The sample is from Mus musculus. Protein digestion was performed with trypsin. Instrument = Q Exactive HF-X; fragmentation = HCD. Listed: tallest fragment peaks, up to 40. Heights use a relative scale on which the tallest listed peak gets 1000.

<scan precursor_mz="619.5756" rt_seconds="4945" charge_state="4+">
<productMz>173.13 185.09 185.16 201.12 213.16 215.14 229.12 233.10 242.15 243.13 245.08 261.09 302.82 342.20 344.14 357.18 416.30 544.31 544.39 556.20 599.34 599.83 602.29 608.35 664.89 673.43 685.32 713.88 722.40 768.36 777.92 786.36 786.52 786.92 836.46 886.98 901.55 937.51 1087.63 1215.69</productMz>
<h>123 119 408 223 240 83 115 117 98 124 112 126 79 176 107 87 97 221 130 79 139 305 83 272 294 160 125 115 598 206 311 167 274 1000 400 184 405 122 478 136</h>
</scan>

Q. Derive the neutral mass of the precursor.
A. Neutral mass: 2474.273 Da; formula: (m/z − 1.00728) × 4.

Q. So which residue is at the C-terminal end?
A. K, that is, lysine.

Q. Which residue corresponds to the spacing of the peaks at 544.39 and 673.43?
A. Observed difference: 129.04. Matching residue: glutamate (E). Residue mass: 129.04.

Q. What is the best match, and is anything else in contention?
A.
1) VLEMETTVEDLQWDIEKLRK (0.99)

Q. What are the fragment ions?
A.
- int. TV-CO, 173.13
- a2, 185.16
- int. TV, 201.12
- b2, 213.16
- int. LE-CO, 215.14
- int. VE, 229.12
- int. EM-CO, 233.10
- int. LQ, 242.15
- int. LE, 243.13
- int. ED, 245.08
- int. EM, 261.09
- b3, 342.20
- int. VED, 344.14
- int. DLQ, 357.18
- y3, 416.30
- y8^2+, 544.31
- y4, 544.39
- y9-H2O^2+, 599.34
- y9-NH3^2+, 599.83
- b5, 602.29
- y9^2+, 608.35
- y10^2+, 664.89
- y5, 673.43
- b6-H2O, 685.32
- y11^2+, 722.40
- y12-H2O^2+, 777.92
- b7-H2O, 786.36
- y6, 786.52
- y12^2+, 786.92
- y13^2+, 836.46
- y14^2+, 886.98
- y7, 901.55
- y15^2+, 937.51
- y8, 1087.63
- y9, 1215.69

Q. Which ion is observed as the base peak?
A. m/z 786.92 is identified as y12^2+, representing the last 12 residues (EDLQWDIEKLRK), charge 2+.